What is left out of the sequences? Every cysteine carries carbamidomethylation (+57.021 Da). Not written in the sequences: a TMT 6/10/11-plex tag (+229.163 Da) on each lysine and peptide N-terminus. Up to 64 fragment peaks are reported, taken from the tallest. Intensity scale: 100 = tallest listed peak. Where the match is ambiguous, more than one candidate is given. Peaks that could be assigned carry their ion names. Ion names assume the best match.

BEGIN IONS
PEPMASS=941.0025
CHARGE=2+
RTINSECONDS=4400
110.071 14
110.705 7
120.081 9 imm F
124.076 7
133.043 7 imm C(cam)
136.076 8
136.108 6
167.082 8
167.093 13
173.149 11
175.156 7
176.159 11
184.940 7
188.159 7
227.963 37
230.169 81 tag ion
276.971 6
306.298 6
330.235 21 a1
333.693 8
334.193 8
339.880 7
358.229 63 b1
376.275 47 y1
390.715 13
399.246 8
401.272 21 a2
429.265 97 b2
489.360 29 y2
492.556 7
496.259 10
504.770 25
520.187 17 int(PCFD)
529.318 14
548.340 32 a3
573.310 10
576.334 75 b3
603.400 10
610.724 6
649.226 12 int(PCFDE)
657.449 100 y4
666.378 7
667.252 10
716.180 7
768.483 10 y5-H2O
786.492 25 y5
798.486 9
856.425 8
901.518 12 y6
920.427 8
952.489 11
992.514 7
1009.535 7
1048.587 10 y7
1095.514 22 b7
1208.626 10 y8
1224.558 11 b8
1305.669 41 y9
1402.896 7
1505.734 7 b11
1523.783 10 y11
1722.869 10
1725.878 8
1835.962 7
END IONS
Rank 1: QAFPCFDEPALK
Match probability: 0.99
Elemental formula: C81[13C]8H135N17[15N]2O23S; Calculated monoisotopic mass: 1879.9908 Da; Precursor mass error: -0.2 ppm; Matched intensity: 67%; Bond coverage: 10 of 11; Order not fixed by the main ion series: P9-A10

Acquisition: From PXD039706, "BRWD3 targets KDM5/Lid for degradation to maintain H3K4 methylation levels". Sample from Drosophila melanogaster. 18-24 h embryos lysed in NP40 buffer; anti-HA magnetic bead IP; methanol/chloroform precipitation, trypsin digestion, TMT10plex labelling, pooled; MudPIT (C18/SCX) nanoLC-MS/MS with data-dependent HCD on Orbitrap. Sample conditions: material: embryos; time: 18-24 h after egg laying; extract: anti-HA immunoprecipitation; mixed conditions: BRWD3-HA IP and Oregon-R control IP, 3 replicates each. Protease for the digest: trypsin. These are HCD spectra acquired on Orbitrap Fusion.